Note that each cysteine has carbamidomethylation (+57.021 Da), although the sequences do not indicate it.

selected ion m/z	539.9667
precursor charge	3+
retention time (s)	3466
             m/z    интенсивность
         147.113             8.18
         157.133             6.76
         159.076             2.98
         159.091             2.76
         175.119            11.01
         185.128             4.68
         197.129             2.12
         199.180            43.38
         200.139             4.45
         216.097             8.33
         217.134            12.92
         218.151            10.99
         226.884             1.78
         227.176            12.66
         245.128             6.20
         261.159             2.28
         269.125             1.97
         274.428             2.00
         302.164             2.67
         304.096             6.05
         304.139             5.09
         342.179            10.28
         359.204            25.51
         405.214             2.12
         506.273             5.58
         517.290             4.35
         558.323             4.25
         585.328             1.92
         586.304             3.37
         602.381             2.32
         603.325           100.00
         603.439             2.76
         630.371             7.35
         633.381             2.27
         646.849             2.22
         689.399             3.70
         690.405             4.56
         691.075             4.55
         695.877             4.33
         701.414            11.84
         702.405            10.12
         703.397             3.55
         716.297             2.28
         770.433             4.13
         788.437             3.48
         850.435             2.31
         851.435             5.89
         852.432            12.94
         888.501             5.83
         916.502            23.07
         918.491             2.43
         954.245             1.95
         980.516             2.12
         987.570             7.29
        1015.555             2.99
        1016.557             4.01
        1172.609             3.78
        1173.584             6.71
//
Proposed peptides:
* VRNFLASQVPFPSR | 99%
Modifications: none
Elemental formula: C74H116N22O19
Calculated monoisotopic mass: 1616.8787 Da
Share of listed intensity explained: 59%
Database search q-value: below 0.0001
Source protein: 3-hydroxyacyl-CoA dehydrogenase type-2 (HSD17B10, O02691)
Location: 213-226
Neutral mass: 1616.878 Da
Assignments:
- internal LA-CO, 157.133
- internal AS, 159.076
- y(1), 175.119
- internal LA, 185.128
- internal VP, 197.129
- internal SQ, 216.097
- y(2)-NH3, 245.128
- internal FL, 261.159
- y(5)^2, 302.164
- y(3)-NH3, 342.179
- y(3), 359.204
- y(4), 506.273
- b(4), 517.290
- y(5)-NH3, 586.304
- a(5), 602.381
- y(5), 603.325
- b(5), 630.371
- b(6), 701.414
- y(6), 702.405
- b(7)-H2O, 770.433
- b(7), 788.437
- a(8), 888.501
- b(8), 916.502
- a(9), 987.570
- b(9), 1015.555

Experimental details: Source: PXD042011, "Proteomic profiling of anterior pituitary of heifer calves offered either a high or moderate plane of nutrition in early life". Sampled organism(s): Bos taurus. Conditions of this sample: material: anterior pituitary; time: 21 weeks of age. Digest: trypsin. MS instrument: Q Exactive HF | fragmentation: HCD.